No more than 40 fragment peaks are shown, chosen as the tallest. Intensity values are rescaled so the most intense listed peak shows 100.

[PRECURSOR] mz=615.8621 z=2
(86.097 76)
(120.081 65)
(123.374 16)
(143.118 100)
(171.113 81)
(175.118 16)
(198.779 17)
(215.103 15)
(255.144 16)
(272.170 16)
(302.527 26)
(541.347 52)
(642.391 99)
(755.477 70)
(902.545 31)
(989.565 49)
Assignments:
y_1 +R: 175.118
y_2 +P: 272.170
y_5 +GVL: 541.347
y_6 +T: 642.391
y_7 +L: 755.477
y_8 +F: 902.545
y_9 +S: 989.565
b_2 +GI: 171.113
y_2-NH3: 255.144
a_2: 143.118
imm(L/I): 86.097
imm(F): 120.081
What it could be:
- GIASFLTGVLPR [99%]
Modified residues: none
Formula: C57H95N15O15
Monoisotopic mass: 1229.7132 Da
Mass error: -2.9 ppm
Intensity explained: 90%
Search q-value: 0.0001
Measured neutral mass: 1229.710 Da
Order taken from the database: G1-I2, G8-L10

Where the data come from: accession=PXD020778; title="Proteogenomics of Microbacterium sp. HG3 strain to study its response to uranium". The sample was taken from Microbacterium sp. enzyme=trypsin. Instrument of acquisition: Q Exactive HF.